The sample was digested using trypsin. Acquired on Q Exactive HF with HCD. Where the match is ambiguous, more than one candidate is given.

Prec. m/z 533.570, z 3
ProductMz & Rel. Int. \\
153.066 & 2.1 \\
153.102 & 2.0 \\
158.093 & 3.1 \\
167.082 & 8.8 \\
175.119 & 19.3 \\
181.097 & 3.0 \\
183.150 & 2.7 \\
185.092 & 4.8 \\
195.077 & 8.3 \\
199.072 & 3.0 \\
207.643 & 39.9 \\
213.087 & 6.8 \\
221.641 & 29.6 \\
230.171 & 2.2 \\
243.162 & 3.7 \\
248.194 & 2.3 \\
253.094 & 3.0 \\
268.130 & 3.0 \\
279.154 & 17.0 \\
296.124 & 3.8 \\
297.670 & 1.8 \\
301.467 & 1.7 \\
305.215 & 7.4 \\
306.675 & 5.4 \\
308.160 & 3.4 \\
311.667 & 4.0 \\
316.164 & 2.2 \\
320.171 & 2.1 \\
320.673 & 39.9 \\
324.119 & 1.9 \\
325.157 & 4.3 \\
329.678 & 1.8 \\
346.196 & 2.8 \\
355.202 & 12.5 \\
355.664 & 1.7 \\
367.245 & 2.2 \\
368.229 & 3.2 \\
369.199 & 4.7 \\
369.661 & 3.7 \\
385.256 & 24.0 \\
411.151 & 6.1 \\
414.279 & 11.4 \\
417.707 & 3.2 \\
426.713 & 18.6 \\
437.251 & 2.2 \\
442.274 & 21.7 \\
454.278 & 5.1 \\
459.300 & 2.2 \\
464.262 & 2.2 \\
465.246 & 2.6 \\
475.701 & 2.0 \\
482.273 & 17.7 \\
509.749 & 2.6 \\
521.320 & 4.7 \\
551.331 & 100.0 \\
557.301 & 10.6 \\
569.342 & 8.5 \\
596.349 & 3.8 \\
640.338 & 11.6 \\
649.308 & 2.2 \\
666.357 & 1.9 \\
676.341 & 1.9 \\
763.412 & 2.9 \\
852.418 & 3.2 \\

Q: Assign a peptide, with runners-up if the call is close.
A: [TMTpro]-HDT[Phospho]PDLS[Phospho]PPR
Probability: 0.99

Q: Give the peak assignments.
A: y1-NH3 (158.093) | y1 (175.119) | int PD-CO (185.092) | int PD (213.087) | b1²⁺ (221.641) | b2²⁺ (279.154) | whole tag (305.215) | b3-H3PO4²⁺ (320.673) | y5²⁺ (325.157) | b4-H3PO4²⁺ (369.199) | b3²⁺ (369.661) | a1 (414.279) | b5-H3PO4²⁺ (426.713) | b1 (442.274) | b5²⁺ (475.701) | y5-H3PO4 (551.331) | b2 (557.301) | b3-H3PO4 (640.338) | y5 (649.308) | y6-H3PO4 (666.357) | y7-H3PO4 (763.412) | b5-H3PO4 (852.418)

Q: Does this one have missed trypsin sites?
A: No.